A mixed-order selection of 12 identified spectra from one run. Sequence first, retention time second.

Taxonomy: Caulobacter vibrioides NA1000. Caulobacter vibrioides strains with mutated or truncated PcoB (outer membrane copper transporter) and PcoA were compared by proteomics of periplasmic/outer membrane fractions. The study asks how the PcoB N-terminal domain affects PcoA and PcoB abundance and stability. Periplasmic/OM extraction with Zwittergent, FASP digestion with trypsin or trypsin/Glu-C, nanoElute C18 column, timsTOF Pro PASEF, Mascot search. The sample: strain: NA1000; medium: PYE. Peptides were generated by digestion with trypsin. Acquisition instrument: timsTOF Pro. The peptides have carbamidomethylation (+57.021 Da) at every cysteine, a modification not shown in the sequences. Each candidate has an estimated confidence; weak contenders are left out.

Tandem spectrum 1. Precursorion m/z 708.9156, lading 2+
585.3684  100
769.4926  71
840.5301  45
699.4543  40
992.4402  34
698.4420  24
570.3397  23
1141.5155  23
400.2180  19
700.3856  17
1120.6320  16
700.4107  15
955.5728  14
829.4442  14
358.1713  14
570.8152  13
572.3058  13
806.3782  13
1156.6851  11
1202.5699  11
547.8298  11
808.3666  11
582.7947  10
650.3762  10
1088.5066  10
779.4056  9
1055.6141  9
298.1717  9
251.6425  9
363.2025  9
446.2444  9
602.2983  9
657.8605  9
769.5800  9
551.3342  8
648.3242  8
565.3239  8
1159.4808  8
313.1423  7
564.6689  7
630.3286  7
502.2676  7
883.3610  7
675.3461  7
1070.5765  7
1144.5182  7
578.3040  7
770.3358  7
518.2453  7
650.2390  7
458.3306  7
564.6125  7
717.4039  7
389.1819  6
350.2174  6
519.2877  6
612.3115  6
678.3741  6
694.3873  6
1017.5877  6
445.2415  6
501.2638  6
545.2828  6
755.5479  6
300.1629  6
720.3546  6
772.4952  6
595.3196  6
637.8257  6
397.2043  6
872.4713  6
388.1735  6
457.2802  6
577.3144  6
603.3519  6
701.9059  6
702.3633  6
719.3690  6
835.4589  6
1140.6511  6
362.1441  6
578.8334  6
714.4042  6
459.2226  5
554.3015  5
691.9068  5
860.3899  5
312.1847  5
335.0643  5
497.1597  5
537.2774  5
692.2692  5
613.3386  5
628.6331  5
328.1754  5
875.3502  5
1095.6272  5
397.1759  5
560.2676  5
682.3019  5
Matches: {"FLTTNAALPLTVR": "very high"}
Annotation: 585.3684 = y5; 769.4926 = y7; 840.5301 = y8; 698.4420 = y6; 700.4107 = precursor-NH3(2+); 358.1713 = internal TNAA; 1156.6851 = y11; 1055.6141 = y10; 648.3242 = b6; 630.3286 = b6-H2O; 445.2415 = b4-H2O; 719.3690 = b7; 578.8334 = y11(2+); 560.2676 = b5-NH3
Retention time: 44.8 min

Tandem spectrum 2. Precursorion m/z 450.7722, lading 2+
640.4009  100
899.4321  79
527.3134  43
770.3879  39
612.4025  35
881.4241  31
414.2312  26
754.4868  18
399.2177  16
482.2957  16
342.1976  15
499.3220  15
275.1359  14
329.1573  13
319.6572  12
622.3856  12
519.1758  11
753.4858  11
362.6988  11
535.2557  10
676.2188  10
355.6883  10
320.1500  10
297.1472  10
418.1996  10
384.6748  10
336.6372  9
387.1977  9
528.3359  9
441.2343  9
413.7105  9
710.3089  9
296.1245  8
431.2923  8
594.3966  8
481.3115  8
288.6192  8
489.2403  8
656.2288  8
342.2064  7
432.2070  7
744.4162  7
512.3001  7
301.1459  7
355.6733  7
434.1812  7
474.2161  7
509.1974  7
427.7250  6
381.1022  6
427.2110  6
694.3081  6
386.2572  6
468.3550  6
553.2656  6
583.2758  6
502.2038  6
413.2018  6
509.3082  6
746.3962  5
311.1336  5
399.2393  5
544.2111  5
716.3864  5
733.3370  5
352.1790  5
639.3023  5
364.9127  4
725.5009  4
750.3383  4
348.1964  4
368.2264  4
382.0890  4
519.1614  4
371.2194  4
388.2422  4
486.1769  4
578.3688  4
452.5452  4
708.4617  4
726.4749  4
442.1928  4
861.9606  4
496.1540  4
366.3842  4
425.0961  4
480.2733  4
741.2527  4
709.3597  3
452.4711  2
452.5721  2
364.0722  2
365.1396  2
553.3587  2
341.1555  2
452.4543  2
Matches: {"KGDLLLLE": "high"}
Annotation: 640.4009 = b6; 527.3134 = b5; 612.4025 = a6; 414.2312 = b4; 399.2177 = internal GDLL; 342.1976 = internal DLL; 499.3220 = a5; 622.3856 = b6-H2O; 753.4858 = b7; 301.1459 = b3; 509.3082 = b5-H2O
Retention time: 41.6 min

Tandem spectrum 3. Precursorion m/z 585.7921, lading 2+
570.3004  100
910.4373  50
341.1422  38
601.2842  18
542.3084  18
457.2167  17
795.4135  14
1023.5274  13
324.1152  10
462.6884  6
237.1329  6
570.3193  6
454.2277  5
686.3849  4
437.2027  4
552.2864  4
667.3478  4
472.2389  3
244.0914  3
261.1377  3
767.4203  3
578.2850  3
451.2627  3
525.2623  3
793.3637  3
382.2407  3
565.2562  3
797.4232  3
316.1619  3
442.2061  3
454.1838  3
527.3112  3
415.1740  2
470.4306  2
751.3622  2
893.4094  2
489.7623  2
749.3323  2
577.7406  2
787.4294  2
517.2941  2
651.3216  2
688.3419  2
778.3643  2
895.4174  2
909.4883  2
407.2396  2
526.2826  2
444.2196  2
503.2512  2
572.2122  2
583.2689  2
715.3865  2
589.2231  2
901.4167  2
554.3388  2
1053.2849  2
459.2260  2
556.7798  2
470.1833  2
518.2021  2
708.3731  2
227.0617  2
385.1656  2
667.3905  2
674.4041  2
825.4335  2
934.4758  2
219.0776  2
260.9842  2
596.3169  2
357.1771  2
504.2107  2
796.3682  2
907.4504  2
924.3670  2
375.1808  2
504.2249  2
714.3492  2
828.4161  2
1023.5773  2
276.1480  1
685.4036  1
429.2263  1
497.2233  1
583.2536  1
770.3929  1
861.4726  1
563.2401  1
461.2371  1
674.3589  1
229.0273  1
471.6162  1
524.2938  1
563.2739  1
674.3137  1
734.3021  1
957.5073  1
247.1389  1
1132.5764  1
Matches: {"HVGYLPQDIE": "very high"}
Annotation: 570.3004 = b5; 910.4373 = b8; 341.1422 = internal PQD; 601.2842 = y5; 542.3084 = a5; 457.2167 = b4; 795.4135 = b7; 1023.5274 = b9; 237.1329 = b2; 454.2277 = internal LPQD; 552.2864 = b5-H2O; 667.3478 = b6; 244.0914 = internal QD; 767.4203 = a7; 893.4094 = b8-NH3; 503.2512 = b9-H2O(2+); 583.2689 = y5-H2O; 357.1771 = internal QDI; 504.2249 = y4; 714.3492 = y6; 276.1480 = b3-H2O
Retention time: 30.8 min

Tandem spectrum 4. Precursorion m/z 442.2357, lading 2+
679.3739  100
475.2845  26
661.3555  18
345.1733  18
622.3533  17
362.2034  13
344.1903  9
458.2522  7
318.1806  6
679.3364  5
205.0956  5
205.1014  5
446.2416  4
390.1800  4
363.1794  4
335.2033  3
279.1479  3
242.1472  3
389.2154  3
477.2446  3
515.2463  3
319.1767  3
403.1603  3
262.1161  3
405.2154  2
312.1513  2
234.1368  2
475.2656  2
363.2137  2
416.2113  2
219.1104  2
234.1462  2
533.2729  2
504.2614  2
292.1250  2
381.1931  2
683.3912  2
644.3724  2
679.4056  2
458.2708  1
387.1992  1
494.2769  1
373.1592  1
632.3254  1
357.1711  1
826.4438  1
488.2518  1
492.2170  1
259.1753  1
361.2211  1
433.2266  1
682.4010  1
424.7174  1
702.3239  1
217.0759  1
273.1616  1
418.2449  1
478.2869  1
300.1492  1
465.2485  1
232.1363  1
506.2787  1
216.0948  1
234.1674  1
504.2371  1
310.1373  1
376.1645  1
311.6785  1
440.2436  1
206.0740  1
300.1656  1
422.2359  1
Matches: {"GFGFLQSK": "very high"}
Annotation: 679.3739 = y6; 475.2845 = y4; 661.3555 = y6-H2O; 345.1733 = y3-NH3; 622.3533 = y5; 362.2034 = y3; 344.1903 = y3-H2O; 458.2522 = y4-NH3; 318.1806 = internal GFL; 205.0956 = b2; 242.1472 = internal LQ; 389.2154 = internal FLQ; 262.1161 = b3; 405.2154 = y7-NH3(2+); 234.1462 = y2; 504.2614 = b5-H2O; 632.3254 = b6-H2O; 826.4438 = y7; 433.2266 = precursor-H2O(2+); 465.2485 = internal FGFL; 216.0948 = internal QS; 311.6785 = y5(2+)
Retention time: 34.0 min

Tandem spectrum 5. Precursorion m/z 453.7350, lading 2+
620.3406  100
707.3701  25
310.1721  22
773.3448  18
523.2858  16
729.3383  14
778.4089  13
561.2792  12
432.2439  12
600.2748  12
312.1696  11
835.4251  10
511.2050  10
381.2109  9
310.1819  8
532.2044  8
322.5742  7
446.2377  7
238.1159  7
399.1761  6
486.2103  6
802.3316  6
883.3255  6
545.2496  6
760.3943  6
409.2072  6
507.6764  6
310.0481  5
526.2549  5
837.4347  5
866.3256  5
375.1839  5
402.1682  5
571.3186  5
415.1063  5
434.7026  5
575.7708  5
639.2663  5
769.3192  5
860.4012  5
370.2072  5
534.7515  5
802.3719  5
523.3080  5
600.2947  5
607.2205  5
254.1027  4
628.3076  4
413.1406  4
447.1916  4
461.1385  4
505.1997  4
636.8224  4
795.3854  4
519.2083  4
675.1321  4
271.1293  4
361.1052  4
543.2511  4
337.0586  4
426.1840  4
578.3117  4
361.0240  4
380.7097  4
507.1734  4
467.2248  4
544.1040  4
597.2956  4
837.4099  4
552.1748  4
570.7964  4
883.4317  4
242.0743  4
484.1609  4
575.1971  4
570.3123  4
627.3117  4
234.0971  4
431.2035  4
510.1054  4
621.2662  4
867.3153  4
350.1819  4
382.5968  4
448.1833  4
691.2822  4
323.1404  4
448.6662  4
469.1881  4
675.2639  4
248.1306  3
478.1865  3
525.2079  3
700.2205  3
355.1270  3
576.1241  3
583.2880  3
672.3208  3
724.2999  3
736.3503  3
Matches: {"AGASPAAAYK": "very high"}
Annotation: 620.3406 = y6; 707.3701 = y7; 310.1721 = y2; 523.2858 = y5; 778.4089 = y8; 835.4251 = y9; 381.2109 = y3; 760.3943 = y8-H2O; 409.2072 = y9-H2O(2+); 526.2549 = b7; 597.2956 = b8
Retention time: 15.7 min

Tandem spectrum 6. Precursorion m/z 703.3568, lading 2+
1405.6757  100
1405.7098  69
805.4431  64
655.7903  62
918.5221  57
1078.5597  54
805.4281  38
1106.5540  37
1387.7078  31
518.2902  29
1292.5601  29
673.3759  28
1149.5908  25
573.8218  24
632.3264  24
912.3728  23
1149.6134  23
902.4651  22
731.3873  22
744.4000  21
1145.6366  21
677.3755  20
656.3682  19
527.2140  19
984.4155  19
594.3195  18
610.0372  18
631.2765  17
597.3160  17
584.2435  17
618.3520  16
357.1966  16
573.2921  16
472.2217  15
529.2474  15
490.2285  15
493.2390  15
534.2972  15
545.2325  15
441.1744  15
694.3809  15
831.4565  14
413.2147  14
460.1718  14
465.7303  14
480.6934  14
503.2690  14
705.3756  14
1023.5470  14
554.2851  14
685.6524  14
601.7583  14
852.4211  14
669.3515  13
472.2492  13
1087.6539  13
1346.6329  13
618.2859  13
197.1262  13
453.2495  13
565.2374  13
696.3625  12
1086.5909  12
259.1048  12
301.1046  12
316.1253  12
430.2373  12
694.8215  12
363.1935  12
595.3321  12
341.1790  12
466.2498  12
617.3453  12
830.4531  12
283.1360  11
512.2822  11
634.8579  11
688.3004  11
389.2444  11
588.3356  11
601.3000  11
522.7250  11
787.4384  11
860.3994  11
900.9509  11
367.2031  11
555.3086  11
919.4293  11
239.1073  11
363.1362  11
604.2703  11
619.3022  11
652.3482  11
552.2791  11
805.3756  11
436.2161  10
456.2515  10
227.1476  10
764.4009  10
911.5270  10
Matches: {"AANACLSTVETLR": "very high"}
Annotation: 1405.7098 = precursor; 805.4431 = y7; 918.5221 = y8; 1078.5597 = y9; 518.2902 = y4; 1149.5908 = y10; 632.3264 = y11(2+); 584.2435 = b6-NH3; 688.3004 = b7; 389.2444 = y3; 787.4384 = y7-H2O
Retention time: 28.7 min

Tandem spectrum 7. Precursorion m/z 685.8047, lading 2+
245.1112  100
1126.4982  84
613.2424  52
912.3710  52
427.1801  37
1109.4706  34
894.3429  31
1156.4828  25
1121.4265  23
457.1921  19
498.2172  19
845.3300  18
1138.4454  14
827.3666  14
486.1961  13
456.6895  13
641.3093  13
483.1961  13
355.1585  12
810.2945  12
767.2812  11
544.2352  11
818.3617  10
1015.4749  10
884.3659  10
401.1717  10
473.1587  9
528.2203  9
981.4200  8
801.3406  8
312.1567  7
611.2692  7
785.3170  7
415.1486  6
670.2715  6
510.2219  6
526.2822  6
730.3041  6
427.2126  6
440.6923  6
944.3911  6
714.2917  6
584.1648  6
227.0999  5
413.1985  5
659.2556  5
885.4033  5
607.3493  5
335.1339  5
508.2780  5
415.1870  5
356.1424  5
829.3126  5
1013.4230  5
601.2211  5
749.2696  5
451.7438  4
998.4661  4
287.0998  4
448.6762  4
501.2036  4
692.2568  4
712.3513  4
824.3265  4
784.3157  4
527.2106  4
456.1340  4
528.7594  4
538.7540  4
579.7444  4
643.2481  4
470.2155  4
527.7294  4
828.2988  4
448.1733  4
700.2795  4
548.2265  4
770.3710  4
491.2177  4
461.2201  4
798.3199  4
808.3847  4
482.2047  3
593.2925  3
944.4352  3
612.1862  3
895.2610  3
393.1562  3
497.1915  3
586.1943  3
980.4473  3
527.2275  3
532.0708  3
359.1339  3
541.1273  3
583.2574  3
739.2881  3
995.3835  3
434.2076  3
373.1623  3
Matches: {"ITPDVDADGNQPE": "very high"}
Annotation: 245.1112 = y2; 1126.4982 = b11; 613.2424 = internal PDVDAD; 427.1801 = internal PDVD; 1109.4706 = b11-NH3; 1156.4828 = y11; 498.2172 = internal PDVDA; 845.3300 = y8; 1138.4454 = y11-H2O; 827.3666 = b8; 641.3093 = b6; 355.1585 = y3-H2O; 544.2352 = y5; 981.4200 = b10-NH3; 312.1567 = internal PDV; 526.2822 = b5; 730.3041 = y7; 427.2126 = b4; 944.3911 = y9; 227.0999 = y2-H2O; 413.1985 = internal TPDV; 659.2556 = y6; 508.2780 = b5-H2O; 356.1424 = y3-NH3; 287.0998 = internal DGN; 712.3513 = b7; 527.2106 = y5-NH3; 828.2988 = y8-NH3; 980.4473 = b10-H2O
Retention time: 22.4 min

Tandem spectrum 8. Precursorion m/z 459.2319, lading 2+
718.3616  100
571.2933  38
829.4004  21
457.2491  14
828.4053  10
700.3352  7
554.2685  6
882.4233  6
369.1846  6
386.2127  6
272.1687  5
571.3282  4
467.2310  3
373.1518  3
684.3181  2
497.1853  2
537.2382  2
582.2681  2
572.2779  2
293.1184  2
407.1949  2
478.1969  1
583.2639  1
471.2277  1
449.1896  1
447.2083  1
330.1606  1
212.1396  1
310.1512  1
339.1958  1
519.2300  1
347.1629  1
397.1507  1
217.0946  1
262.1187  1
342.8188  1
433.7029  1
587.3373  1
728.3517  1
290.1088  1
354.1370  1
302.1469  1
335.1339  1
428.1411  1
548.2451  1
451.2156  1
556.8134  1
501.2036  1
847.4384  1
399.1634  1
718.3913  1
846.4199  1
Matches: {"AQFNANPR": "very high"}
Annotation: 718.3616 = y6; 571.2933 = y5; 829.4004 = y7-NH3; 457.2491 = y4; 554.2685 = y5-NH3; 369.1846 = y3-NH3; 386.2127 = y3; 272.1687 = y2; 262.1187 = internal FN; 846.4199 = y7
Retention time: 16.5 min

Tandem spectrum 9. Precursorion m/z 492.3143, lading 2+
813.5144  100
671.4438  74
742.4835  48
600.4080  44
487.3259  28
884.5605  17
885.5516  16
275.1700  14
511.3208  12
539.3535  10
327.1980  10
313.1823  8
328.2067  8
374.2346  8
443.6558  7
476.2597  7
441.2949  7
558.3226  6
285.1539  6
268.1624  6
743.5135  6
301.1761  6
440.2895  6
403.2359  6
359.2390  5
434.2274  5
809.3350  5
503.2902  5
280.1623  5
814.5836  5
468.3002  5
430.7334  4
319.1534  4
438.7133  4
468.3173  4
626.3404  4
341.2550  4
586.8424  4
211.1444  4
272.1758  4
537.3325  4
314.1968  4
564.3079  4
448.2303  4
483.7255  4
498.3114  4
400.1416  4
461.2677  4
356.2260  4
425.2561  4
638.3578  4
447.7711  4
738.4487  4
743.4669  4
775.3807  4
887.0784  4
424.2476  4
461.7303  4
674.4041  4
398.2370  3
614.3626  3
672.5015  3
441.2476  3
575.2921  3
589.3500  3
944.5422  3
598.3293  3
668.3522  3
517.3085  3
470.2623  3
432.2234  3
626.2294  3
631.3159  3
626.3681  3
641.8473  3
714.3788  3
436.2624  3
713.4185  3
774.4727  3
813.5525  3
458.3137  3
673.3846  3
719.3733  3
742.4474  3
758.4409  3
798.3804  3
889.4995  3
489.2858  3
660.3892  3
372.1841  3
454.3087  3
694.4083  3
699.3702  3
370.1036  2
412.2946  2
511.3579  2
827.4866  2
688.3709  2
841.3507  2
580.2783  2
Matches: {"VAAAALLVGAK": "very high"}
Annotation: 813.5144 = y9; 671.4438 = y7; 742.4835 = y8; 600.4080 = y6; 487.3259 = y5; 884.5605 = y10; 275.1700 = y3; 313.1823 = b4; 374.2346 = y4; 285.1539 = internal AAAA; 356.2260 = y4-H2O
Retention time: 33.5 min

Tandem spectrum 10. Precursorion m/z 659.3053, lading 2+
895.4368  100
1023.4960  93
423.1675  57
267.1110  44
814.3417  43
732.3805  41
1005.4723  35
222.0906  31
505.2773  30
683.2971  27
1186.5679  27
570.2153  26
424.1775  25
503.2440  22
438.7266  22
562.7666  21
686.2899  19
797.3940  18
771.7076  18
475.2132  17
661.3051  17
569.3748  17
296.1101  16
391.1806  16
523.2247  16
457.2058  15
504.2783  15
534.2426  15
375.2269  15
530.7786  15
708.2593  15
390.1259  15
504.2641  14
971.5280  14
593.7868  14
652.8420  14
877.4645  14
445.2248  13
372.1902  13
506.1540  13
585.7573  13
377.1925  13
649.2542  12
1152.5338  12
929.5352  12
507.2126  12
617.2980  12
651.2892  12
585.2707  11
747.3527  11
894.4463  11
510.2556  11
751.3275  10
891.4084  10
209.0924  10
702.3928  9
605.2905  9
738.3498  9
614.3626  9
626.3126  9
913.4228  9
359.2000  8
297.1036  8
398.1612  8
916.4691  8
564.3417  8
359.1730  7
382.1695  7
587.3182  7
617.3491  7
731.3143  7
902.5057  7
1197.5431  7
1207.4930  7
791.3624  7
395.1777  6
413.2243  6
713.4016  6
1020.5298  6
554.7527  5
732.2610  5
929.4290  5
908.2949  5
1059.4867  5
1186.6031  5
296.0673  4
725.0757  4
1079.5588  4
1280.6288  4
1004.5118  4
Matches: {"MYQYDLIDKE": "very high"}
Annotation: 895.4368 = y7; 1023.4960 = y8; 423.1675 = b3; 814.3417 = b6; 732.3805 = y6; 1186.5679 = y9; 570.2153 = internal YQYD; 503.2440 = y8-H2O(2+); 391.1806 = y3; 504.2641 = y4; 593.7868 = y9(2+); 1152.5338 = b9-H2O; 585.2707 = y9-NH3(2+); 617.3491 = y5; 395.1777 = a3
Retention time: 30.9 min

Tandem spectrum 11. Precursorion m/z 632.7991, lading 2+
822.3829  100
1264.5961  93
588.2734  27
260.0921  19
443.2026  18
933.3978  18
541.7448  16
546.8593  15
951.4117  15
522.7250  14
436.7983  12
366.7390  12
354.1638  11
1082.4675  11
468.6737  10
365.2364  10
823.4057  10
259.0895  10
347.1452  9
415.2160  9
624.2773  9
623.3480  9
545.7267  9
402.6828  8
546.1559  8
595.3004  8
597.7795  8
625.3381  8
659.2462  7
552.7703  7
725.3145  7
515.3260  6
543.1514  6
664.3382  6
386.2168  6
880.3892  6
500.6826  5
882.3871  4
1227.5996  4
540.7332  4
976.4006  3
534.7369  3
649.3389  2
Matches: {"AIEEPHSDNPR": "very high"}
Annotation: 822.3829 = y7; 1264.5961 = precursor; 588.2734 = y5; 951.4117 = y8; 354.1638 = y6-H2O(2+); 624.2773 = precursor-NH3(2+); 386.2168 = y3; 540.7332 = y9(2+); 976.4006 = b9-NH3
Retention time: 14.6 min

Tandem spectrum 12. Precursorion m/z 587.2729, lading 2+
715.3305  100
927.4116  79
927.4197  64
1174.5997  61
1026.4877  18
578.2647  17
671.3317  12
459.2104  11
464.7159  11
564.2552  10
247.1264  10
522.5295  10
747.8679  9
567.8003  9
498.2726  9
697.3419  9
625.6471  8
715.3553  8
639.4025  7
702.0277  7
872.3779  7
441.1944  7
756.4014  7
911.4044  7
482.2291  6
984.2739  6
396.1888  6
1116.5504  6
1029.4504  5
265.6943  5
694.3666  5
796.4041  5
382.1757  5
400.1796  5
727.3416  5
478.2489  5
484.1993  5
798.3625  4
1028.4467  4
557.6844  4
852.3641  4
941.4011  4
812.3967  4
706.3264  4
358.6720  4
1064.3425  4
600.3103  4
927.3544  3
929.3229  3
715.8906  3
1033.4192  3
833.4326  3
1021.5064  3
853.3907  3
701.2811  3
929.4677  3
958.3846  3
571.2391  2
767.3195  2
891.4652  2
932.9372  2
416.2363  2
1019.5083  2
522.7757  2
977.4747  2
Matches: {"ARLDSGDPDVE": "very high"}
Annotation: 715.3305 = b7; 927.4197 = b9; 1026.4877 = b10; 578.2647 = precursor-H2O(2+); 459.2104 = y4; 247.1264 = y2; 441.1944 = y4-H2O; 812.3967 = b8; 600.3103 = b6
Retention time: 19.1 min